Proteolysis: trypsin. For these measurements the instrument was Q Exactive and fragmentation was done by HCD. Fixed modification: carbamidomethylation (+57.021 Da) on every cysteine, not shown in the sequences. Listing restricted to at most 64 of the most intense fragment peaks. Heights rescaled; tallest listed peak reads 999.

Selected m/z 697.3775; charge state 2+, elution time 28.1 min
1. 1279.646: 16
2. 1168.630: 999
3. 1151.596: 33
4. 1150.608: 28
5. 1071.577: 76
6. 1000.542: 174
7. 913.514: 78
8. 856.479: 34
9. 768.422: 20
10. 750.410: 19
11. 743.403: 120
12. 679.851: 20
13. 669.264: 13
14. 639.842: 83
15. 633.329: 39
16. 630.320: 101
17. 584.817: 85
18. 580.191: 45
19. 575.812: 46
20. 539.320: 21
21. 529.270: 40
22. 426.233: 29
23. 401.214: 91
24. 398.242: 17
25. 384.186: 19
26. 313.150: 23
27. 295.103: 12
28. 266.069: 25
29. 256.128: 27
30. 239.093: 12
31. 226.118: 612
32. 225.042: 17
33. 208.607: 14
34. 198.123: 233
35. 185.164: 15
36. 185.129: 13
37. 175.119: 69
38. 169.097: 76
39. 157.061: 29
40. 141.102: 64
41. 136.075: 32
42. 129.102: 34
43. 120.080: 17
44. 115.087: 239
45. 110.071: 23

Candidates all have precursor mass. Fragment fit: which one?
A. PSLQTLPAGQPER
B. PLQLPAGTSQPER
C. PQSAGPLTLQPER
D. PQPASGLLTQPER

D, sequence PQPASGLLTQPER.

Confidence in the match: secure
Peak assignments:
y11 1168.630
b2 226.118
a2 198.123
y9 1000.542
y6 743.403
y5 630.320
y3 401.214
y11++ 584.817
y12-H2O++ 639.842
y8 913.514
int PA 169.097
y10 1071.577
y1 175.119
int PA-CO 141.102
y11-H2O++ 575.812
y4 529.270
b7-H2O 633.329
y7 856.479
y11-NH3 1151.596
int PASGL 426.233
int PAS 256.128
int PASG 313.150
int PASGLL 539.320
y3-NH3 384.186